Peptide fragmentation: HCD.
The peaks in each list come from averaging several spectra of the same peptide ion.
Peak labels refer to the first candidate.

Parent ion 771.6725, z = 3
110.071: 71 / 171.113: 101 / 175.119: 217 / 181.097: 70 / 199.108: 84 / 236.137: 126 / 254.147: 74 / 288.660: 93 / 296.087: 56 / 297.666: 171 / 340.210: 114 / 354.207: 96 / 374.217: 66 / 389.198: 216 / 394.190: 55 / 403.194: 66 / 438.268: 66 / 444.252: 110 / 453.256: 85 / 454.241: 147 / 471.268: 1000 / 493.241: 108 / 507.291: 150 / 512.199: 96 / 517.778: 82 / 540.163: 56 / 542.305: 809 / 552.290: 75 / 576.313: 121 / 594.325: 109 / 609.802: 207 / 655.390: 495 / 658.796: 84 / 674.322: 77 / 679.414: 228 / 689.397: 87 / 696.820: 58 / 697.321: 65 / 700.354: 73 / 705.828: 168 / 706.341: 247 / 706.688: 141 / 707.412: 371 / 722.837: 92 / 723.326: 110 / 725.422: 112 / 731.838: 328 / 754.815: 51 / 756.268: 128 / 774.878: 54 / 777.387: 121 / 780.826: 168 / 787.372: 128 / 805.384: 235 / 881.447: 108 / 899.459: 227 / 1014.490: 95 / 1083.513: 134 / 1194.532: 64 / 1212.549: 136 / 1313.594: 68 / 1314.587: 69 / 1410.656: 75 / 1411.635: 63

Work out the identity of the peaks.
175.119 [y1 +R]; 374.217 [y3 +AQ]; 471.268 [y4 +P]; 236.137 [y4(2+)]; 542.305 [y5 +A]; 655.390 [y6 +I]; 899.459 [y8 +ED]; 1014.490 [y9 +D]; 754.815 [y13(2+)]; 438.268 [b2 +(itraq4)-RH]; 805.384 [b5 +S(ph)SL]; 403.194 [b5(2+)]; 454.241 [y4-NH3]; 881.447 [y8-H2O]; 1083.513 [y10-H3PO4]; 1212.549 [y11-H3PO4]; 1313.594 [y12-H3PO4]; 1410.656 [y13-H3PO4]; 705.828 [y13-H3PO4(2+)]; 507.291 [b3-H3PO4]; 254.147 [b3-H3PO4(2+)]; 594.325 [b4-H3PO4]; 297.666 [b4-H3PO4(2+)]; 707.412 [b5-H3PO4]; 787.372 [b5-H2O]; 354.207 [b5-H3PO4(2+)]; 394.190 [b5-H2O(2+)]; 453.256 [b7-H3PO4(2+)]; 493.241 [b7-H2O(2+)]; 517.778 [b8-H3PO4(2+)]; 658.796 [b10-H3PO4(2+)]; 780.826 [b12-H3PO4(2+)]; 777.387 [a5]; 171.113 [int PT-CO]; 181.097 [int PT-H2O]; 199.108 [int PT]; 110.071 [immonium H]; 706.341 [y13-H3PO4(2+) M+1]; 1314.587 [y12-H3PO4 M+1]

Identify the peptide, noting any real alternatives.
(itraq4)-RHS(ph)SLPTES(ph)DEDIAPAQR
Conf.: very high

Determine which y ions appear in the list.
y1, y3, y4, y5, y6, y8, y9 and y13.